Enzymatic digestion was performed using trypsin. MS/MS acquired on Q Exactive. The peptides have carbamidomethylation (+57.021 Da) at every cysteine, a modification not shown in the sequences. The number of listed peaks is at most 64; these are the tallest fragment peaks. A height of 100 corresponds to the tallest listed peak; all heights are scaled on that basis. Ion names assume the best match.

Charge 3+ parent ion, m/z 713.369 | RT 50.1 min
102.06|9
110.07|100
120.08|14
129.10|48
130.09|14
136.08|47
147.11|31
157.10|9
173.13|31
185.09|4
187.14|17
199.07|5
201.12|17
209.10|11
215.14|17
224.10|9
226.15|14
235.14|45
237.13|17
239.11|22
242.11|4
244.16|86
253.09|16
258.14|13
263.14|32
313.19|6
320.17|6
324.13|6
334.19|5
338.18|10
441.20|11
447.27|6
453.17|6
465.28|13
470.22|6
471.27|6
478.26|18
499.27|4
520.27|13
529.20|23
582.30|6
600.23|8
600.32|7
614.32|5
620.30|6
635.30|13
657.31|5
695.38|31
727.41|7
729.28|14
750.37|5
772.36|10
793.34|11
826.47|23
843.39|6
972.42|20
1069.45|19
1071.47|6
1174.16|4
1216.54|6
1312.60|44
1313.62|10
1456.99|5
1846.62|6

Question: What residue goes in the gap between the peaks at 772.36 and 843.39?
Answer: The match is alanine (A): gap 71.03, residue mass 71.04.

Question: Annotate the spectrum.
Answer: 147.11 y1; 244.16 y2; 520.27 y4; 635.30 y5; 772.36 y6; 843.39 y7; 1312.60 y12; 263.14 b2; 499.27 b4; 600.32 b5; 826.47 b7; 129.10 y1-H2O; 130.09 y1-NH3; 226.15 y2-H2O; 582.30 b5-H2O; 695.38 b6-H2O; 235.14 a2; 471.27 a4; 157.10 internal GV; 185.09 internal PS; 187.14 internal TI-CO; 209.10 internal AH; 215.14 internal TI; 224.10 internal PSG-H2O; 237.13 internal VH; 239.11 internal HT; 242.11 internal PSG; 253.09 internal HD; 320.17 internal VHT-H2O; 324.13 internal AHD; 338.18 internal VHT; 453.17 internal EAHD; 465.28 internal HTII; 470.22 internal PSGVE; 529.20 internal HDFE; 102.06 E immonium; 110.07 H immonium; 120.08 F immonium; 136.08 Y immonium

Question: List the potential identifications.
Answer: VYVHTIIPSGVEAHDFEPK
Conf.: 99%

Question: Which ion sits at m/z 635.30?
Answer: The ion observed at m/z 635.30 is y5. It represents the last 5 residues (DFEPK), charge 1+.